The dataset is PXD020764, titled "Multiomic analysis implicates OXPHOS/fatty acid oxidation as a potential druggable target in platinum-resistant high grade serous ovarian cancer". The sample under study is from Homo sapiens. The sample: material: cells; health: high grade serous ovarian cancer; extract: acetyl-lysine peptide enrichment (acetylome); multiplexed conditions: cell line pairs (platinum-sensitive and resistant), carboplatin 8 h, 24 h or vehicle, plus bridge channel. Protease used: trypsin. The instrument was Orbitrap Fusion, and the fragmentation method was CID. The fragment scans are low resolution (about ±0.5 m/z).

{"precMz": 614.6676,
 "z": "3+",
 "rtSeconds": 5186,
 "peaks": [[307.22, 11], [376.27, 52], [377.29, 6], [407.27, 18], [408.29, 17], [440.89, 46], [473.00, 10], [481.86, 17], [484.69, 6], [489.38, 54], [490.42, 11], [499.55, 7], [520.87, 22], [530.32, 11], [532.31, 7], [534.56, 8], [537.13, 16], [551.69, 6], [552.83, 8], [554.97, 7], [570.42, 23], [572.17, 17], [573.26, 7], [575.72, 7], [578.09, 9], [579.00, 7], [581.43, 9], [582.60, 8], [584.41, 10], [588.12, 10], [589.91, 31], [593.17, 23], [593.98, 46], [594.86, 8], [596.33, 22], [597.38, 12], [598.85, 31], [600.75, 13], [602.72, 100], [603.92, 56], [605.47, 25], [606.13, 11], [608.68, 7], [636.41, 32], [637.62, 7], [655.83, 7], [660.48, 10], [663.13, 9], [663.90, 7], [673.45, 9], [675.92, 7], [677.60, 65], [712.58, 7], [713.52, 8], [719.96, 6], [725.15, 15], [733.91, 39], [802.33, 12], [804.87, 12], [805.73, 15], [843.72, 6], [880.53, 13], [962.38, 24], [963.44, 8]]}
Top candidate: [TMT6plex]-TGDK[Acetyl]EC[Carbamidomethyl]PFFIK[TMT6plex] (0.99)
PTMs: a TMT 6/10/11-plex tag on the N-terminus, acetylation on K4, carbamidomethylation on C6 and a TMT 6/10/11-plex tag on K11 | Calculated monoisotopic mass: 1840.9799 Da | Backbone bonds with an ion: 7 of 10 | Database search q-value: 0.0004 | From protein: Retinitis pigmentosa 9 protein (RP9, Q8TA86) | Protein positions: 115-125 | Taxon: Homo sapiens | Precursor neutral mass: 1840.981 Da | Order taken from the database: T1-K4
Ion assignments:
- y1, 376.27
- y1 isotope, 377.29
- y5^2, 440.89
- b6^2, 481.86
- y2, 489.38
- y2 isotope, 490.42
- y6^2, 520.87
- b7^2, 530.32
- y3, 636.41
- b4, 673.45
- b9^2, 677.60
- b10^2, 733.91
- b5, 802.33
- y5, 880.53
- b6, 962.38
- b6 isotope, 963.44